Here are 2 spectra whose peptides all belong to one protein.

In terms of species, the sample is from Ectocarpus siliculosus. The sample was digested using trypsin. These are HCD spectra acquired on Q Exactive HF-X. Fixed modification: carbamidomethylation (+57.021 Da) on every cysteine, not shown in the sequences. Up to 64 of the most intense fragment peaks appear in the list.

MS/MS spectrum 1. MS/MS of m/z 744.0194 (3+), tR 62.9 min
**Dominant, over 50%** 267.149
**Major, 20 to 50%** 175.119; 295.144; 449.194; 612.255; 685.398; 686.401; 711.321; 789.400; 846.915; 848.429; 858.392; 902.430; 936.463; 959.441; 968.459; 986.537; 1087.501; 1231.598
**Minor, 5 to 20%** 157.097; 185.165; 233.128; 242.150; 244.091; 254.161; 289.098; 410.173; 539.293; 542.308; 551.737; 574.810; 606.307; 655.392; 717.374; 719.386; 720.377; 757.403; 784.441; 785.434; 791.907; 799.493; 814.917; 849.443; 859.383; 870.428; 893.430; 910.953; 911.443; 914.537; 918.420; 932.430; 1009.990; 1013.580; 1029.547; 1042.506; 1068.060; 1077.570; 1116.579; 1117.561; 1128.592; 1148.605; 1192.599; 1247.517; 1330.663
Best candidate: FFDQDGSGAIDTKELGNIM[Oxidation]R
Posterior probability: 99%
Annotated peaks: y(1) at 175.119, int. GAI at 242.150, a(2) at 267.149, b(2) at 295.144, b(3) at 410.173, y(9)^2+ at 539.293, y(5)-64 at 542.308, y(5) at 606.307, y(6)-64 at 655.392, y(13)^2+ at 717.374, y(6) at 719.386, y(15)-64^2+ at 757.403, y(15)^2+ at 789.400, y(16)-64^2+ at 814.917, y(16)^2+ at 846.915, y(7) at 848.429, y(17)-17^2+ at 902.430, y(17)^2+ at 910.953, y(18)-64^2+ at 936.463, y(18)-18^2+ at 959.441, y(18)^2+ at 968.459, y(9)-64 at 1013.580, y(9) at 1077.570, y(10) at 1192.599

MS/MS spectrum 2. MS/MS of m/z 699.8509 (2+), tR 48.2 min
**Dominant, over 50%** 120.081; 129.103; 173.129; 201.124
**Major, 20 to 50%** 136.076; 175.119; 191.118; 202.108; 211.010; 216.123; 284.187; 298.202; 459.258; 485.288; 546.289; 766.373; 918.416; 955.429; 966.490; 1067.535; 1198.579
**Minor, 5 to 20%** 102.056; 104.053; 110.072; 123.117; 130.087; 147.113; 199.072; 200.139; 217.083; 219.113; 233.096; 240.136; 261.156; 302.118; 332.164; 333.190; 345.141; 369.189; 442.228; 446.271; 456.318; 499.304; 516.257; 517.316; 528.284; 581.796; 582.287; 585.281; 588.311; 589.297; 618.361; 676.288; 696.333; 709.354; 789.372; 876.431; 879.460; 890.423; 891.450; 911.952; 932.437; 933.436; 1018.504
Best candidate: TVMTSLGYSPTNK
Posterior probability: 99%
Annotated peaks: Imm-M at 104.053, y(1)-18 at 129.103, y(1)-17 at 130.087, Imm-Y at 136.076, y(1) at 147.113, a(2) at 173.129, b(2) at 201.124, y(2) at 261.156, b(3) at 332.164, y(4)-17 at 442.228, y(4) at 459.258, y(5)-18 at 528.284, y(5) at 546.289, y(6) at 709.354, y(7) at 766.373, y(8) at 879.460, y(9) at 966.490, y(10) at 1067.535, y(11) at 1198.579

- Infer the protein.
  Calmodulin (Esi_0019_0013, D8LH46).

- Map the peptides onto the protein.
  TVMTSLGYSPTNK (42-54), FFDQDGSGAIDTKELGNIMR (99-118).

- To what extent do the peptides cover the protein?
  The peptides cover 33 of the 155 residues, i.e. 21%.